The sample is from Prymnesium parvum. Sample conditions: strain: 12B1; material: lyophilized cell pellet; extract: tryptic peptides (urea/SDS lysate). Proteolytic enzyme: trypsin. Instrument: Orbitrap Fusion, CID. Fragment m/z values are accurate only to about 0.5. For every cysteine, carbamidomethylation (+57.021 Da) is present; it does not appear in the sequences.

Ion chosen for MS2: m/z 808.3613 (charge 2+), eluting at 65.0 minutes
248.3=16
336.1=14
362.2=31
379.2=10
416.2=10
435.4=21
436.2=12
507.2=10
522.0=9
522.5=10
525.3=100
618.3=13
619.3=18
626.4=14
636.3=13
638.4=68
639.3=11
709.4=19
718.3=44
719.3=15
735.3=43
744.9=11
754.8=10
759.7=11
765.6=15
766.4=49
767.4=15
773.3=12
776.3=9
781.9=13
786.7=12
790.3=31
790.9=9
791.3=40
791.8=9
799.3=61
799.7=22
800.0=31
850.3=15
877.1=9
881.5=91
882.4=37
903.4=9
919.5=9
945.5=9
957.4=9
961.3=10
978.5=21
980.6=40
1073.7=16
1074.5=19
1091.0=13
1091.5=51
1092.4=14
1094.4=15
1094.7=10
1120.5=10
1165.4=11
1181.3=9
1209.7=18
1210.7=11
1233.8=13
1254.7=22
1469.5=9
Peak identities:
mz,ion
248.3,y2+ +TK
362.2,y3+ +N
525.3,y4+ +Y
638.4,y5+ +I
709.4,y6+ +A
766.4,y7+ +G
881.5,y8+ +D
980.6,y9+ +V
1094.4,y10+ +N
1209.7,y11+ +D
336.1,b3+ +GYD
522.0,b5+ +AD
636.3,b6+ +N
735.3,b7+ +V
850.3,b8+ +D
978.5,b10+ +GA
1091.5,b11+ +I
1254.7,b12+ +Y
1469.5,b14+ +NT
507.2,y4-H2O+
618.3,b6-H2O+
619.3,b6-NH3+
718.3,b7-NH3+
961.3,b10-NH3+
1074.5,b11-NH3+
379.2,a4+
799.3,p-H2O++
639.3,y5+ isotope
719.3,b7-NH3+ isotope
767.4,y7+ isotope
882.4,y8+ isotope
1092.4,b11+ isotope
1210.7,y11+ isotope
Rank 1: GYDADNVDGAIYNTK - 0.99
Mods: none
Chemical formula: C69H102N18O27
Calculated monoisotopic mass: 1614.7162 Da
Bonds covered: 12 of 14
Protein's organism: Prymnesium parvum
Measured neutral mass: 1614.708 Da